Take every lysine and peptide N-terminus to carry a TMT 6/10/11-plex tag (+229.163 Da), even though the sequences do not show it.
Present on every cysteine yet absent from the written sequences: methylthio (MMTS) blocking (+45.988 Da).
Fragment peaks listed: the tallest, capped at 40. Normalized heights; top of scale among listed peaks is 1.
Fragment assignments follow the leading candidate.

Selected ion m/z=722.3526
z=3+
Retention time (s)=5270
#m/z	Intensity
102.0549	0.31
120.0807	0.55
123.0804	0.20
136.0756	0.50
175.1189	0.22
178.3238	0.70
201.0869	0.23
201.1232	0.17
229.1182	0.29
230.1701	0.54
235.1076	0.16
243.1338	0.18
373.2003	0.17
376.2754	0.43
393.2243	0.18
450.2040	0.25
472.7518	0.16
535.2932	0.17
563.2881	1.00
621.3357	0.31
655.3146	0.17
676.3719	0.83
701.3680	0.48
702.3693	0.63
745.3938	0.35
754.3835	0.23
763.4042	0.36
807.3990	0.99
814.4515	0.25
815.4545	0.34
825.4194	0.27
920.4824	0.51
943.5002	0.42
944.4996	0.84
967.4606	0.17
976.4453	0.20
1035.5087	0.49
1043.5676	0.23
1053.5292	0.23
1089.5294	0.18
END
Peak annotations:
102.0549: E immonium
120.0807: F immonium
136.0756: Y immonium
175.1189: y(1)
201.1232: IS internal
229.1182: DL internal
230.1701: intact tag
393.2243: y(3)
450.2040: b(2)
535.2932: a(3)
563.2881: b(3)
621.3357: y(5)
676.3719: b(4)
745.3938: b(5)-H2O
763.4042: b(5)
807.3990: y(7)
920.4824: y(8)
967.4606: b(7)
1035.5087: y(9)
ID: ACLISM(ox)GYDLGEVEFAR
Chance of being right: 0.90
PTMs: oxidation on M6 | Formula: C91[13C]4H150N21[15N]O29S3 | Theoretical neutral mass: 2164.0206 Da | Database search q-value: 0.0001 | Source protein: Alpha-actinin-3 (Actn3, O88990) | Observed mass: 2164.036 Da | Order not shown by the fragments: A1-C2, M6-G7, G11-E12, V13-E14, F15-A16

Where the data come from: The origin of the sample is Mus musculus. The sample: strain: C57BL/6J; material: quadriceps muscle; extract: TiO2 phosphopeptide enrichment (acetyl-lysine flow-through); sex: male; mixed groups: young, aged, aged + Corylin, pooled reference. For digestion, trypsin was used. Instrument: Orbitrap Fusion Lumos.